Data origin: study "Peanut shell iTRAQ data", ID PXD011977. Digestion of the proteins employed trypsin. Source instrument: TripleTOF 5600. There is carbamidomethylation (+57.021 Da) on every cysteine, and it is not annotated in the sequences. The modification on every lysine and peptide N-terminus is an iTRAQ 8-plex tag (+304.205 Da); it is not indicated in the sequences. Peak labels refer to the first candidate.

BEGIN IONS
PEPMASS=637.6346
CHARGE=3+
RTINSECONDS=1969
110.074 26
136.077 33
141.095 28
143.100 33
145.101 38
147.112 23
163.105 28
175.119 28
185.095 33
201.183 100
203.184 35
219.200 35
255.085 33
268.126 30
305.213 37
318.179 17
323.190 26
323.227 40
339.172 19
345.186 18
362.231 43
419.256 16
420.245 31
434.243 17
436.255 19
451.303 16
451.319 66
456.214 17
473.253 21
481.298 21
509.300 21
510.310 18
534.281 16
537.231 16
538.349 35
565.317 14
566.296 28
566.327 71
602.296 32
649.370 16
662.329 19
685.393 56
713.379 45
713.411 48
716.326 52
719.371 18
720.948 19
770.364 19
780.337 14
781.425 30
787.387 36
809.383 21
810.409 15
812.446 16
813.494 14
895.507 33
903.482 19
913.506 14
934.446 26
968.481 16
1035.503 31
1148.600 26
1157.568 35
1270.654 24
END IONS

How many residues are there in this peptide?
Number of residues: 14.

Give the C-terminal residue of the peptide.
Arginine, symbol R.

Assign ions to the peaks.
y1+ (175.119); whole tag (305.213); y3-CH4SO+ (345.186); b1+ (362.231); a2+ (481.298); b2+ (509.300); y4+ (537.231); a3+ (538.349); b3+ (566.327); a4+ (685.393); b4+ (713.379); y6-CH4SO+ (716.326); y6+ (780.337); b5+ (812.446); b6-H2O+ (895.507); b6+ (913.506)

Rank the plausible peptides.
GFGFVTFANEQSM[Oxidation]R
Assignment confidence: very strong
Competing matches: none found

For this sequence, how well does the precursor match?
Theoretical m/z = 637.6506, thus error = -25.1 ppm.

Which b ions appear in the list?
b1, b2, b3, b4, b5 and b6.

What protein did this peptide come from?
RRM domain-containing protein (Ahy_A03g016531, A0A445E3J7), residues 50 to 63.

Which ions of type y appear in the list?
y1, y4 and y6.